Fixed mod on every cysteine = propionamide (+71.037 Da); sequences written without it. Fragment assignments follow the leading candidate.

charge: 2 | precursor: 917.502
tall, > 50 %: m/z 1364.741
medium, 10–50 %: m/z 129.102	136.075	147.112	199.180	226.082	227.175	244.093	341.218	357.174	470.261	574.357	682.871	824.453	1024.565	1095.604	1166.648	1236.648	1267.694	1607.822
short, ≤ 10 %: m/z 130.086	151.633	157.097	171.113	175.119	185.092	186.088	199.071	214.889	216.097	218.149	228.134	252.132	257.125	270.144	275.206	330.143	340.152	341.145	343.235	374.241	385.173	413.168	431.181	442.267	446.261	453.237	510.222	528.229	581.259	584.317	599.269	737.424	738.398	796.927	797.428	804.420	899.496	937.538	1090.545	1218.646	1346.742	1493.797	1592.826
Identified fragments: 129.102 (y1-H2O), 130.086 (y1-NH3), 136.075 (imm. Y), 147.112 (y1), 171.113 (int. GL), 199.180 (a2), 216.097 (int. NE-CO), 226.082 (int. NE-H2O), 227.175 (b2), 228.134 (int. IN), 244.093 (int. NE), 252.132 (int. PTA-H2O), 270.144 (int. PTA), 275.206 (y2), 341.145 (int. NEP), 341.218 (b3), 357.174 (int. INE), 442.267 (a4), 453.237 (b4-NH3), 470.261 (b4), 574.357 (y5), 682.871 (y13^2), 737.424 (y6), 738.398 (y14-H2O^2), 804.420 (y15^2), 824.453 (y7), 937.538 (y8), 1024.565 (y9), 1095.604 (y10), 1166.648 (y11), 1267.694 (y12), 1346.742 (y13-H2O), 1364.741 (y13), 1493.797 (y14), 1607.822 (y15)
Possible peptides:
1) IINEPTAASLSYGLEKK (prob. 99%)
PTMs: none | Formula: C82H136N20O27 | Theoretical neutral mass: 1832.9884 Da | Matched intensity: 80% | Bonds covered: 13 of 16 | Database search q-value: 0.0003 | Precursor neutral mass: 1832.989 Da | Order taken from the database: G13-E15

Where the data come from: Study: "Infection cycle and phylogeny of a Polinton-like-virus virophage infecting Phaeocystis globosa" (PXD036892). Experimental condition: method: Q Exactive HF. The peptides come from proteins digested with trypsin. Peptide fragmentation: HCD.